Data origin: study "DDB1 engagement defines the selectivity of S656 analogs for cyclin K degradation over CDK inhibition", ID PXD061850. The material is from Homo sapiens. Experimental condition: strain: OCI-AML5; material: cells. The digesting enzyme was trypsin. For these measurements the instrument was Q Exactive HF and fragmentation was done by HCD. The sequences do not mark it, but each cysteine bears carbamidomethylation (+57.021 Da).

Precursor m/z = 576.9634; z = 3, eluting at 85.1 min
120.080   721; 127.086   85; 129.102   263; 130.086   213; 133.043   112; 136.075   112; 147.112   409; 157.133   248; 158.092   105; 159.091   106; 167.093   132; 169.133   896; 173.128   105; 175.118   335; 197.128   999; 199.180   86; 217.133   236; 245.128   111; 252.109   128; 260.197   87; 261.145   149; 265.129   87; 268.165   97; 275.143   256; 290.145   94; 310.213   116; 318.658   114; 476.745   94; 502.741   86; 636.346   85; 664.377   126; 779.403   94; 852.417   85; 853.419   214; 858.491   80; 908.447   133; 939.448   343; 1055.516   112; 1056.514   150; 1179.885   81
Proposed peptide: [+26.0157]-IQSGHSLEGCFQVIK, possible
Matched peaks: 147.11 [y(1)], 260.20 [y(2)], 268.17 [b(2)], 275.14 [b(5)++], 318.66 [b(6)++], 129.10 [y(1)-H2O], 130.09 [y(1)-NH3], 120.08 [imm F], 133.04 [imm C(cam)]